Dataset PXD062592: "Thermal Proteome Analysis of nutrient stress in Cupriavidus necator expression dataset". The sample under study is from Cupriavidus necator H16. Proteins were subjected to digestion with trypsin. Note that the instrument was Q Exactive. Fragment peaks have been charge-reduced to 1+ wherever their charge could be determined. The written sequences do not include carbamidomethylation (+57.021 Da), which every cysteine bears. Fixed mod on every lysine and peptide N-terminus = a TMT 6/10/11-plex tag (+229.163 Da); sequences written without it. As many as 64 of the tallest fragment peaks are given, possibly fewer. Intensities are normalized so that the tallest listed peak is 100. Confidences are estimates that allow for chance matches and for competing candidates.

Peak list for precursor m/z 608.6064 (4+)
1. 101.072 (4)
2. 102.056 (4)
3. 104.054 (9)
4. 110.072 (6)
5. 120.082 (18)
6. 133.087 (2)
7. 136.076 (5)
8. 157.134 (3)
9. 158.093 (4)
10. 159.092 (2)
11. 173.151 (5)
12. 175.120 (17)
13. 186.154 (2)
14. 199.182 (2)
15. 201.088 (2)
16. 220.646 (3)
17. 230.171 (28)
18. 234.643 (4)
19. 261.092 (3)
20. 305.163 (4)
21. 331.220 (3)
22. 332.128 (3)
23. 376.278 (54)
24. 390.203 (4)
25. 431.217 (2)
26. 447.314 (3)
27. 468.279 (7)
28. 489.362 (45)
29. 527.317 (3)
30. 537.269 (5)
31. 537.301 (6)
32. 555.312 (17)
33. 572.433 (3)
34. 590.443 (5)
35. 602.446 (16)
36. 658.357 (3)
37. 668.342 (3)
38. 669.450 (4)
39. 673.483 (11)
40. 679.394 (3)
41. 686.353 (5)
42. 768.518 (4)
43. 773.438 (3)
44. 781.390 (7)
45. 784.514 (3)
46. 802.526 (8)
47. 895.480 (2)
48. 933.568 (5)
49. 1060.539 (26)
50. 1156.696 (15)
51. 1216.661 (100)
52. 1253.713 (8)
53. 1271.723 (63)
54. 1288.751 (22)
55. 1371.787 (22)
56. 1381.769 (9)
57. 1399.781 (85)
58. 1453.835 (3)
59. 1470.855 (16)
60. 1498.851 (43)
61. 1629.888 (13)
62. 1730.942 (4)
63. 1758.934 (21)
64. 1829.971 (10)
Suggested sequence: THSMLKDQVMEALLK
Confidence in the match: 99%
Modifications: only the fixed ones | Calculated monoisotopic mass: 2430.3947 Da | Matched intensity: 68% | Backbone bonds with an ion: 13 of 14 | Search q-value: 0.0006 | Measured neutral mass: 2430.396 Da | Stretches of unproven order: L5-K6
Fragment assignments:
ion	m/z
imm(Q)	101.072
imm(E)	102.056
imm(M)	104.054
imm(H)	110.072
internal EA	201.088
intact tag	230.171
b2 2+	234.643
internal ME	261.092
b1	331.220
internal MEA	332.128
y1	376.278
b2	468.279
y2	489.362
a3	527.317
b3-H2O	537.301
b3	555.312
y3	602.446
a4	658.357
b4-H2O	668.342
y4	673.483
b4	686.353
y5-H2O	784.514
y5	802.526
y6	933.568
b6	1156.696
b7-H2O	1253.713
b7	1271.723
a8	1371.787
b8-H2O	1381.769
b8	1399.781
a9	1470.855
b9	1498.851
b10	1629.888
a11	1730.942
b11	1758.934
b12	1829.971